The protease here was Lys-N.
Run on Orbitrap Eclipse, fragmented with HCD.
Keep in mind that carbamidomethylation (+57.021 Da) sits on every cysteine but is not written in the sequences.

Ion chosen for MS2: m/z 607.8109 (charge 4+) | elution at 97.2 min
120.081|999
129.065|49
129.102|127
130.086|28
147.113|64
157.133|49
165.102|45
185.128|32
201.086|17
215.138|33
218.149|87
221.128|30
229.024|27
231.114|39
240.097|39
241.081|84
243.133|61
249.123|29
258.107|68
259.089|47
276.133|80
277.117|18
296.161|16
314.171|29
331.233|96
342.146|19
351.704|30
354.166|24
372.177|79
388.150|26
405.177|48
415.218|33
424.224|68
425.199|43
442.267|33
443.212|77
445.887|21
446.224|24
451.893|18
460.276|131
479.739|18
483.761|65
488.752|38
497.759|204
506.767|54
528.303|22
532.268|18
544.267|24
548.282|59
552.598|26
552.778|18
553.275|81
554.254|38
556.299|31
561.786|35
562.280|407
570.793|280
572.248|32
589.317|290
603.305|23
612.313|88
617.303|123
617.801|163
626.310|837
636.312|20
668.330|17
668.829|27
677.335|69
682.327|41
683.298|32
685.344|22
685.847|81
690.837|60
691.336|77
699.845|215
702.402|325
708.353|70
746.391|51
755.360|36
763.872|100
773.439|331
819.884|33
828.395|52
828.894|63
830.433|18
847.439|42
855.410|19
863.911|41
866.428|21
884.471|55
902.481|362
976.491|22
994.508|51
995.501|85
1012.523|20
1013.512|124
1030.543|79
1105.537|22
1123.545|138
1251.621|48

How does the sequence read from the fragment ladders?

The neutral mass of the precursor (m/z 607.8109, 4+) is 2427.214 Da.

y ions in order from the C-terminus, measured from water plus a proton (19.018):
y1 147.113: +128.095 = K
y2 218.149: +71.036 = A
y3 331.233: +113.084 = L/I
y4 460.276: +129.043 = E
y5 589.317: +129.041 = E
y6 702.402: +113.085 = L/I
y7 773.439: +71.037 = A
y8 902.481: +129.042 = E
y9 1030.543: +128.062 = Q
Interval from the last y ion to the full peptide (MH+): 1397.68 = a stretch that the mass alone does not identify

Take a proton (1.007) as the start and read the b series from the N-terminus:
b? 532.268: +531.261 = a stretch that the mass alone does not identify
b? 746.391: +214.123 = maybe L/I + T; order not shown
b? 847.439: +101.048 = T
b? 994.508: +147.069 = F
b? 1123.545: +129.037 = E
b? 1251.621: +128.076 = Q

From b 1251.621, y 1030.543 and the neutral mass: 147.07 = F

Putting the steps together: [531.261][214.123]TFEQFQEALEELAK. This is not a full sequence. Leu and Ile weigh the same, so both are written L.

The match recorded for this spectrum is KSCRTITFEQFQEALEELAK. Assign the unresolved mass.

KSC(+57.02)R weighs 531.259, for the gap of 531.261.
TI weighs 214.132, for the gap of 214.123.
The peptide's calculated mass is 2427.210 Da.

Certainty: confident, 99%
Ion assignments:
mz,ion
147.11,y1
218.15,y2
331.23,y3
460.28,y4
589.32,y5
702.40,y6
351.70,y6++
773.44,y7
902.48,y8
1030.54,y9
532.27,b4
746.39,b6
847.44,b7
424.22,b7++
994.51,b8
497.76,b8++
1123.55,b9
562.28,b9++
1251.62,b10
626.31,b10++
699.85,b11++
763.87,b12++
828.40,b13++
552.60,b13+++
863.91,b14++
129.10,y1-H2O
130.09,y1-NH3
442.27,y4-H2O
884.47,y8-H2O
1012.52,y9-H2O
1013.51,y9-NH3
506.77,y9-H2O++
415.22,b7-H2O++
488.75,b8-H2O++
1105.54,b9-H2O
553.28,b9-H2O++
617.30,b10-H2O++
617.80,b10-NH3++
690.84,b11-H2O++
691.34,b11-NH3++
755.36,b12-NH3++
819.88,b13-NH3++
603.31,parent-H2O++++
157.13,internal AL-CO
185.13,internal AL
201.09,internal EA
215.14,internal TI
221.13,internal TF-CO
231.11,internal TF-H2O
240.10,internal EQ-H2O
243.13,internal LE
249.12,internal TF
258.11,internal EQ
276.13,internal QF
277.12,internal FE
296.16,internal EAL-H2O
314.17,internal EAL
354.17,internal LEE-H2O
372.18,internal LEE
405.18,internal FEQ
443.21,internal EALE
120.08,immonium F
828.89,b13++ 13C